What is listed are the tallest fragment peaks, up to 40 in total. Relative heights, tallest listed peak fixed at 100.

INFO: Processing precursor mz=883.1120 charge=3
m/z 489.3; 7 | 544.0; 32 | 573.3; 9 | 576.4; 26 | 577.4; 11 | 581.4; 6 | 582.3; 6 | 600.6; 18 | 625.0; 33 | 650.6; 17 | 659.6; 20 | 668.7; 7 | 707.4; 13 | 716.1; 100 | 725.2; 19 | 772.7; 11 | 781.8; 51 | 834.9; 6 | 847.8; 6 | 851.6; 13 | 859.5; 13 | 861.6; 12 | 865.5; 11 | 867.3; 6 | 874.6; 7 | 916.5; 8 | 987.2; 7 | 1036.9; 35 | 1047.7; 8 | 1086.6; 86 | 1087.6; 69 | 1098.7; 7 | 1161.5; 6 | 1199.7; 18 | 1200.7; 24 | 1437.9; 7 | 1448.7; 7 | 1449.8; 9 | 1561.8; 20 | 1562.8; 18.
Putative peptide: [TMT6plex]-DEVSGAQMNSSLLPQDAVSSNLR - fairly high
Mods: a TMT 6/10/11-plex tag on the N-terminus; Theoretical neutral mass: 2646.3122 Da; Error: +0.7 ppm; Intensity explained: 72%; From protein: Uncharacterized protein C2orf42 (C2orf42, Q9NWW7); Residues: 308-330; Observed mass: 2646.314 Da
Matched peaks: 716.1 -> b12-H2O++; 1086.6 -> y10+; 781.8 -> b13++; 1036.9 -> b18++; 625.0 -> b10++; 544.0 -> y10++; 576.4 -> y5+; 659.6 -> b11-H2O++; 1561.8 -> b13+; 725.2 -> b12++; 1562.8 -> b13+ M+1; 1199.7 -> y11+; 600.6 -> y11++; 861.6 -> y8+; 772.7 -> b13-H2O++; 577.4 -> y5+ M+1; 573.3 -> b3+; 916.5 -> b7+; 1047.7 -> b8+; 987.2 -> b17++; 1448.7 -> b12+; 489.3 -> y4+; 1161.5 -> b9+; 581.4 -> b9++

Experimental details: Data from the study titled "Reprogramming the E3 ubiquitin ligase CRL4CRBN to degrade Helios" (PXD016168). The sample originates from Homo sapiens. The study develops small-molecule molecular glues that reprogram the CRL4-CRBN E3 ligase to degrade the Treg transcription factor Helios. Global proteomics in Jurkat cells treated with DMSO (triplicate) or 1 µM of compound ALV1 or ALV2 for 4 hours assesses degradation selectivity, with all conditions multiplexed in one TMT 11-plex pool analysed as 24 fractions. Recorded for this sample: run type: fraction series; strain: Jurkat; material: cells; health: T-cell acute lymphoblastic leukemia cell line; time: 4 hours; tmt channels: vehicle (DMSO) x3, ALV1 1 µM, ALV2 1 µM; fraction: 17. Protease for the digest: trypsin. The fragmentation method was CID, and the measurements were made on Orbitrap Fusion Lumos. MS2 resolution: low (0.5 m/z tolerance).